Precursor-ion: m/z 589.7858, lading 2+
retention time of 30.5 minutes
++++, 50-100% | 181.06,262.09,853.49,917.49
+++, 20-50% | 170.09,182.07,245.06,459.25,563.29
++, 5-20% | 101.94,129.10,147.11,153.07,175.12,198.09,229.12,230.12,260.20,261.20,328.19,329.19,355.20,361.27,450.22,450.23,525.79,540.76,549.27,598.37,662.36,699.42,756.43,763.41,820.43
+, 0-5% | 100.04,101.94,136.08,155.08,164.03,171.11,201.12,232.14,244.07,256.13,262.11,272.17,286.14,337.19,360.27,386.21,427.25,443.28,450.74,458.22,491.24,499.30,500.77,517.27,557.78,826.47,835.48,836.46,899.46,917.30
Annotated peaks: 175.12 y1 | 198.09 b2-CH4SO | 232.14 y2 | 244.07 b2-H2O | 245.06 b2-NH3 | 256.13 int PGT | 262.09 b2 | 355.20 int PGTV | 386.21 y4-CH4SO | 427.25 y9-CH4SO++ | 459.25 y9++ | 499.30 y5-CH4SO | 557.78 p-CH4SO++ | 563.29 y5 | 598.37 y6-CH4SO | 662.36 y6 | 699.42 y7-CH4SO | 756.43 y8-CH4SO | 763.41 y7 | 820.43 y8 | 853.49 y9-CH4SO | 917.49 y9
Rank 1: NM[Oxidation]PGTVIAM[Oxidation]GR
Conf.: 99%
Next best: none
Elemental formula: C47H83N15O16S2
Calculated monoisotopic mass: 1177.5584 Da
Intensity explained: 55%
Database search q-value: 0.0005
Residues whose order the peaks leave open: N1-M2, I7-M9

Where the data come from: The sample derives from Marchantia polymorpha. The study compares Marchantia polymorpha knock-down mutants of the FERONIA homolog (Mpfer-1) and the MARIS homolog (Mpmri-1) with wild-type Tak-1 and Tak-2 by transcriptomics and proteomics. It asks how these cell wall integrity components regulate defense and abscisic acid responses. Sample details: run type: fraction series; material: thallus with rhizoids; pooled conditions: Tak-1, Tak-2, Mpfer-1, Mpmri-1; extract: strong cation exchange fractionation; fraction: SCX fraction 5. The protease used was trypsin. The measurements used Q Exactive Plus as the mass spectrometer and HCD for fragmentation.